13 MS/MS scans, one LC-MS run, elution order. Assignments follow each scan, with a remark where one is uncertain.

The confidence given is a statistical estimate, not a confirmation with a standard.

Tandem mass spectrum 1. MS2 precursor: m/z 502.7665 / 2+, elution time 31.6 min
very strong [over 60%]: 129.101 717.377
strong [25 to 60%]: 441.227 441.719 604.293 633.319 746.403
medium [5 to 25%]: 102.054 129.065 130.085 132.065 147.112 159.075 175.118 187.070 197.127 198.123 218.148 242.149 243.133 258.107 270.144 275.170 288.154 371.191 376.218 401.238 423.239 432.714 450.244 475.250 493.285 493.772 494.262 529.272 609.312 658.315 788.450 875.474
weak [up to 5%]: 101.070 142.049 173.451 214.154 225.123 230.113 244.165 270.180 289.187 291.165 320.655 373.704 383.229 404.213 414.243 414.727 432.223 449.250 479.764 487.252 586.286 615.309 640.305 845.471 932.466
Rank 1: no peptide assigned

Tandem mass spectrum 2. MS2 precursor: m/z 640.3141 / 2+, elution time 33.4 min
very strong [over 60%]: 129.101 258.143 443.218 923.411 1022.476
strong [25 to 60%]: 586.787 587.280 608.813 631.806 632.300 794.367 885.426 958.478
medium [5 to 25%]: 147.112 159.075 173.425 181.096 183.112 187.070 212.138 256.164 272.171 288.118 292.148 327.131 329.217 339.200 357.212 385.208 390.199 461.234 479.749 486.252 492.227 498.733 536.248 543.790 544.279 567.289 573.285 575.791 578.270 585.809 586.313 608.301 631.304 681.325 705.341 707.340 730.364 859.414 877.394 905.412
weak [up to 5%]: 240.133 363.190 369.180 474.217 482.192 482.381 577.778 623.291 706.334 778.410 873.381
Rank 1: AK[Carboxymethyl]VESVM[Oxidation]ANEK 60%; other 40%
Peak assignments: 147.112 y1+; 390.199 y3+; 461.234 y4+; 707.340 y6+; 794.367 y7+; 923.411 y8+; 1022.476 y9+; 258.143 b2+; 357.212 b3+; 486.252 b4+; 573.285 b5+; 129.101 y1-H2O+; 443.218 y4-H2O+; 859.414 y8-CH4SO+; 958.478 y9-CH4SO+; 240.133 b2-H2O+; 339.200 b3-H2O+; 329.217 a3+; 631.304 p-H2O++; 631.806 p-NH3++

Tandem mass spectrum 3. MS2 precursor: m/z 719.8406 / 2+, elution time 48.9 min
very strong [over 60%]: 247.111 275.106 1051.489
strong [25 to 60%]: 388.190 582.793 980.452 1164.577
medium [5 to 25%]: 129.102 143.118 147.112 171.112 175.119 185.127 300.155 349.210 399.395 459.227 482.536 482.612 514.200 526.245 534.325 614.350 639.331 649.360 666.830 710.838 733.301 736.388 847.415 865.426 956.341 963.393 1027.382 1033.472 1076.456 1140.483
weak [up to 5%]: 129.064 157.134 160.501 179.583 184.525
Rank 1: C[+58.0055]IIADESN[+0.9840]GKTTK 90%
Protein match: Glutamate synthase (NADPH/NADH) small chain (gltA, A0A3E2VRQ3); Position in protein: 412-424
Peak assignments: 147.112 y1+; 349.210 y3+; 534.325 y5+; 649.360 y6+; 736.388 y7+; 865.426 y8+; 980.452 y9+; 1051.489 y10+; 526.245 y10++; 1164.577 y11+; 582.793 y11++; 639.331 y12++; 275.106 b2+; 388.190 b3+; 459.227 b4+; 129.102 y1-H2O+; 847.415 y8-H2O+; 1033.472 y10-H2O+; 247.111 a2+; 710.838 p-H2O++; 157.134 IA-CO internal; 185.127 IA internal; 300.155 IAD internal

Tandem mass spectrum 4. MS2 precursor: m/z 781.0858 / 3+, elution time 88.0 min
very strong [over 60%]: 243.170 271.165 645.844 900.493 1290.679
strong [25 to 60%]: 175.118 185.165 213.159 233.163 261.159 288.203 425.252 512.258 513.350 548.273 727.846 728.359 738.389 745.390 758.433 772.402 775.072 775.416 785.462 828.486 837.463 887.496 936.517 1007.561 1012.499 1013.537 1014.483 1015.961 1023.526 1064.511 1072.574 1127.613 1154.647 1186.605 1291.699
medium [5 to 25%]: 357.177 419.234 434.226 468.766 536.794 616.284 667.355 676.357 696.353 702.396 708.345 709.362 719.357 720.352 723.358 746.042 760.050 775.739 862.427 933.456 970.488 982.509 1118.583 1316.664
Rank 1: ARPQVADVVAFNGQDKNELLR isolated at M+1 99%
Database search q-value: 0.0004
Peak assignments: 175.118 y1+; 288.203 y2+; 887.496 y7+; 1072.574 y9+; 536.794 y9++; 1186.605 y10+; 667.355 y11++; 738.389 b7+; 837.463 b8+; 419.234 b8++; 936.517 b9+; 468.766 b9++; 1007.561 b10+; 1154.647 b11+; 970.488 b18++; 1316.664 y11-NH3+; 775.072 p-NH3+++; 357.177 NEL internal

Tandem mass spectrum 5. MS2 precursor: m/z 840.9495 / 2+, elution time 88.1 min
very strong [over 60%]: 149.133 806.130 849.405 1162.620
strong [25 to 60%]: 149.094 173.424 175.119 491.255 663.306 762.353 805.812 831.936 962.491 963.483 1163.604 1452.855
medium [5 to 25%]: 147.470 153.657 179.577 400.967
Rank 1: KYNISLISVGN[Deamidated]GTASR 90%
Mass error: +0.1 ppm; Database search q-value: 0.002
Peak assignments: 175.119 y1+; 491.255 y5+; 663.306 y7+; 849.405 y9+; 962.491 y10+; 831.936 p-H2O++

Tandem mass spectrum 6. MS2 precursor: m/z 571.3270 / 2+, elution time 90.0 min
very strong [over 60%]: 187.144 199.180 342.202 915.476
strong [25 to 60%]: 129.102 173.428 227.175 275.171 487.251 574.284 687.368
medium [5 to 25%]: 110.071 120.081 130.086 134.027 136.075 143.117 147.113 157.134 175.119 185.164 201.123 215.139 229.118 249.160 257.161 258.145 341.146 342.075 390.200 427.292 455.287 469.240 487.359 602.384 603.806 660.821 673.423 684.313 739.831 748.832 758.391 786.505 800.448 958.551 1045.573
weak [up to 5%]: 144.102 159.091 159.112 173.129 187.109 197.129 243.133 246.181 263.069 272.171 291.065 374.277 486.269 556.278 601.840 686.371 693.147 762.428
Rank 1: LIDIISPN[Deamidated]QK 99%
Mass error: +0.4 ppm; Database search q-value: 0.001; Protein match: Small ribosomal subunit protein uS10 (rpsJ, C0CVI7); Position in protein: 73-82
Peak assignments: 147.113 y1+; 275.171 y2+; 390.200 y3+; 487.251 y4+; 574.284 y5+; 687.368 y6+; 800.448 y7+; 915.476 y8+; 227.175 b2+; 342.202 b3+; 455.287 b4+; 129.102 y1-H2O+; 130.086 y1-NH3+; 257.161 y2-H2O+; 258.145 y2-NH3+; 469.240 y4-H2O+; 556.278 y5-H2O+; 199.180 a2+; 427.292 a4+; 173.129 IS-CO internal; 201.123 IS internal; 229.118 ID internal; 341.146 PN[Deamidated]Q internal

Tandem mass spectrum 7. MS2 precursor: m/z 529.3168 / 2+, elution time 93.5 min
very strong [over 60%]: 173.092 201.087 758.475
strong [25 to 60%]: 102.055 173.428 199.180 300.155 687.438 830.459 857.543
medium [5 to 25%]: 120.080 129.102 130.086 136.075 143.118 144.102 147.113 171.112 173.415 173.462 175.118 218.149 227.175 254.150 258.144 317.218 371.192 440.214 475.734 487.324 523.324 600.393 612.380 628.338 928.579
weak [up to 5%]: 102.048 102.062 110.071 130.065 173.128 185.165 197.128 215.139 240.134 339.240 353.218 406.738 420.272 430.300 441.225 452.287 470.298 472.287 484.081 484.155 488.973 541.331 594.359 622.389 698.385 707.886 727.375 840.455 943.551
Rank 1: [Acetyl]-ASVASIGLVAK 85%; other 15%
Mass error: +1.1 ppm; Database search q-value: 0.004; Protein match: ATP synthase subunit C (CLOSTASPAR_06223, C0DAC0); Position in protein: 112-122
Peak assignments: 147.113 y1+; 218.149 y2+; 317.218 y3+; 430.300 y4+; 487.324 y5+; 687.438 y7+; 758.475 y8+; 857.543 y9+; 201.087 b2+; 300.155 b3+; 371.192 b4+; 129.102 y1-H2O+; 130.086 y1-NH3+; 470.298 y5-NH3+; 420.272 y9-H2O++; 440.214 b5-H2O+; 173.092 a2+; 143.118 VA-CO internal; 171.112 VA internal; 240.134 SVA-H2O internal; 258.144 SVA internal

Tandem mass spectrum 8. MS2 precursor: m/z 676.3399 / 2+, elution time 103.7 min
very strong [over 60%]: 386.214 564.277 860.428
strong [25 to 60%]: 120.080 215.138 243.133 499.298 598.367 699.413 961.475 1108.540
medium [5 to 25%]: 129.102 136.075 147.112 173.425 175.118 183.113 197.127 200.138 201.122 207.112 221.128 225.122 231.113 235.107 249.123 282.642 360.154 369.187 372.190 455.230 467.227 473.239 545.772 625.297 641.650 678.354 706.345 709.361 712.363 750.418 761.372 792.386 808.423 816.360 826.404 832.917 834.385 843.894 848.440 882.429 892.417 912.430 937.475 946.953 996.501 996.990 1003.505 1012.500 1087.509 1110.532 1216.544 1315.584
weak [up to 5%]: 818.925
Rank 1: ELFTC[+58.0055]TVIPNR isolated at M+1 90%
Protein match: DNA-directed RNA polymerase (rpoB, C0D8B7); Position in protein: 144-154
Peak assignments: 175.118 y1+; 386.214 y3+; 499.298 y4+; 598.367 y5+; 699.413 y6+; 860.428 y7+; 961.475 y8+; 1108.540 y9+; 243.133 b2+; 369.187 y3-NH3+; 545.772 y9-H2O++; 225.122 b2-H2O+; 372.190 b3-H2O+; 473.239 b4-H2O+; 215.138 a2+; 183.113 TV-H2O internal; 201.122 TV internal; 221.128 FT-CO internal; 231.113 FT-H2O internal; 249.123 FT internal; 120.080 imm F

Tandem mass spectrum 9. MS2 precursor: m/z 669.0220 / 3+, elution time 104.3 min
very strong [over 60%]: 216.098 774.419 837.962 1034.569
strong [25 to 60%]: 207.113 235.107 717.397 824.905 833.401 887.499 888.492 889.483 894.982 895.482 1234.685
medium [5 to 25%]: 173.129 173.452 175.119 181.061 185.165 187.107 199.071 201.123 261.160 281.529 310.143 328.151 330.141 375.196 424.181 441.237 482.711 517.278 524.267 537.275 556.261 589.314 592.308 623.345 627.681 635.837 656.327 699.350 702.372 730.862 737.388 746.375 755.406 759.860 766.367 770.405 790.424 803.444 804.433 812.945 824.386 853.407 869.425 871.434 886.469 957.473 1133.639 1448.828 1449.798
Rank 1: SQNPETITVFIGPC[+58.0055]IAKK isolated at M+1 90%
Protein match: 4Fe-4S dicluster domain-containing protein (WMQ36_04375, A0ABV1D2H3); Position in protein: 311-328
Peak assignments: 717.397 y6+; 774.419 y7+; 887.499 y8+; 1034.569 y9+; 1133.639 y10+; 1234.685 y11+; 1448.828 y13+; 837.962 y15++; 894.982 y16++; 216.098 b2+; 330.141 b3+; 886.469 y16-NH3++; 199.071 b2-NH3+; 853.407 b8-H2O+; 173.129 TV-CO internal; 201.123 TV internal; 261.160 FI internal; 328.151 PET internal; 441.237 PETI internal; 895.482 y16++ isotope

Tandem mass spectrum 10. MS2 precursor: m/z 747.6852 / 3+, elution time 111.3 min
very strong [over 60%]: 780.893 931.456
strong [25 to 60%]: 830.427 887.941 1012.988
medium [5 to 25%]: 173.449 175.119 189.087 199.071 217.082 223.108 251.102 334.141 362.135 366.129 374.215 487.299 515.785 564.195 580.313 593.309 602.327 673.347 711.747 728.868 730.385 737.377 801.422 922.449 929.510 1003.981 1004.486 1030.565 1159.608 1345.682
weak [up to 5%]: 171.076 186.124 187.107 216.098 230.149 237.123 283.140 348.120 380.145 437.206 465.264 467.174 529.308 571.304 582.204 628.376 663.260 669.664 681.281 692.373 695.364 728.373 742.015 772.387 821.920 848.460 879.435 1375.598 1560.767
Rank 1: DTYSDVSQWETKAQDLAQR 75%; other 25%
Peak assignments: 175.119 y1+; 374.215 y3+; 487.299 y4+; 602.327 y5+; 730.385 y6+; 801.422 y7+; 929.510 y8+; 465.264 y8++; 1030.565 y9+; 515.785 y9++; 1159.608 y10+; 580.313 y10++; 1345.682 y11+; 673.347 y11++; 737.377 y12++; 1560.767 y13+; 780.893 y13++; 830.427 y14++; 887.941 y15++; 931.456 y16++; 1012.988 y17++; 217.082 b2+; 380.145 b3+; 467.174 b4+; 582.204 b5+; 571.304 y10-H2O++; 728.373 y12-H2O++; 728.868 y12-NH3++; 821.920 y14-NH3++; 879.435 y15-NH3++; 922.449 y16-H2O++; 1003.981 y17-H2O++; 199.071 b2-H2O+; 362.135 b3-H2O+; 564.195 b5-H2O+; 663.260 b6-H2O+; 189.087 a2+; 742.015 p-NH3+++; 187.107 VS internal; 216.098 SQ internal; 223.108 YS-CO internal; 230.149 TK internal; 251.102 YS internal; 348.120 YSD-H2O internal; 366.129 YSD internal; 1004.486 y17-H2O++ isotope

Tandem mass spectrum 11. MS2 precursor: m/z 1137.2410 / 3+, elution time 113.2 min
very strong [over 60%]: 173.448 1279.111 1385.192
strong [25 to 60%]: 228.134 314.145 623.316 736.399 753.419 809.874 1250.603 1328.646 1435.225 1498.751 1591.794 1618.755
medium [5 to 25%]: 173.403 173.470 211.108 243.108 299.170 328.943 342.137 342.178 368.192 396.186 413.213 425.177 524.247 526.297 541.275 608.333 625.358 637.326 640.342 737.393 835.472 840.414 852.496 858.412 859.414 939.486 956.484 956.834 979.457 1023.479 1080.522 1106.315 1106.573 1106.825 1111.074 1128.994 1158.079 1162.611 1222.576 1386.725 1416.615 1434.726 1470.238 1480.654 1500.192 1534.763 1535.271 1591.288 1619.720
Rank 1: VQNAGAVLVGGQGVIAQEVPDEDALSQC[+58.0055]RELGK isolated at M+1 90%
Protein match: Flavodoxin (ABID13_001429, A0A3E2VIW7); Position in protein: 106-138
Peak assignments: 1618.755 y14+; 809.874 y14++; 859.414 y15++; 1023.479 y18++; 1158.079 y21++; 1250.603 y23++; 1279.111 y24++; 1328.646 y25++; 1385.192 y26++; 1434.726 y27++; 1470.238 y28++; 1498.751 y29++; 1591.288 y31++; 228.134 b2+; 342.178 b3+; 413.213 b4+; 541.275 b6+; 640.342 b7+; 753.419 b8+; 852.496 b9+; 979.457 y17-NH3++; 211.108 b2-NH3+; 396.186 b4-NH3+; 524.247 b6-NH3+; 623.316 b7-NH3+; 736.399 b8-NH3+; 835.472 b9-NH3+; 243.108 QN internal; 299.170 AGAV internal; 314.145 QNA internal; 1435.225 y27++ isotope; 1591.794 y31++ isotope

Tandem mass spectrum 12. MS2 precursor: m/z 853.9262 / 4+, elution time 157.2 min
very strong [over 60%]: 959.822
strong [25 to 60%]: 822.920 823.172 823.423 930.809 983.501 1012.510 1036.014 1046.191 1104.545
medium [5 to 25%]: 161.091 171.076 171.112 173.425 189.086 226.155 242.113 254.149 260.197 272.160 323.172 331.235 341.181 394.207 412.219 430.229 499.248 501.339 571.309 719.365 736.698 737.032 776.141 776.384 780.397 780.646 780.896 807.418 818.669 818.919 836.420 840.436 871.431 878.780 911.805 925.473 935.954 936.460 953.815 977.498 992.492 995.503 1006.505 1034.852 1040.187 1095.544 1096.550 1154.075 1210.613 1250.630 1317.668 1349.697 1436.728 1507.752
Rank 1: no reliable match

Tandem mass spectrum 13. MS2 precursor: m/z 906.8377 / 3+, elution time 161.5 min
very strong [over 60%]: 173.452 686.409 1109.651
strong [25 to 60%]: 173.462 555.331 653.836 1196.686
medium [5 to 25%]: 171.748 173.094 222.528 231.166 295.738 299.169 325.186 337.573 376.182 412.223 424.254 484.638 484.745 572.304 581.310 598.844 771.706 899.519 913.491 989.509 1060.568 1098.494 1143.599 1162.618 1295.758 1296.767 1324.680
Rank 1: AASGIDK[Carboxymethyl]LVFTYVVSPLNVPSIIEK 35%; other 65%
Peak assignments: 686.409 y6+; 899.519 y8+; 1109.651 y10+; 555.331 y10++; 1196.686 y11+; 598.844 y11++; 1295.758 y12+; 913.491 b9+; 1060.568 b10+; 581.310 b11++; 1324.680 b12+; 1143.599 b11-H2O+; 572.304 b11-H2O++; 653.836 b12-H2O++; 325.186 PLN internal; 424.254 PLNV internal; 1296.767 y12+ isotope

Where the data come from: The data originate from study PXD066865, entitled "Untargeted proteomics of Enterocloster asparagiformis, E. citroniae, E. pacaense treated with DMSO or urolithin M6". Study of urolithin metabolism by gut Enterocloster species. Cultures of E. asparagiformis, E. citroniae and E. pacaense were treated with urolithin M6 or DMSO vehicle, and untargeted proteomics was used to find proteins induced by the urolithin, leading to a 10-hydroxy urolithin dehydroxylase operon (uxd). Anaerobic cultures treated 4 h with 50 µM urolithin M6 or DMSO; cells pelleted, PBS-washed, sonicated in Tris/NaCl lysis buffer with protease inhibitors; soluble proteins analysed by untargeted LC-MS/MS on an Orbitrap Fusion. Conditions of this sample: material: cell lysate; treatment: vehicle (DMSO); time: 4 h. Digestion was done with trypsin. The peptides were measured on Orbitrap Fusion.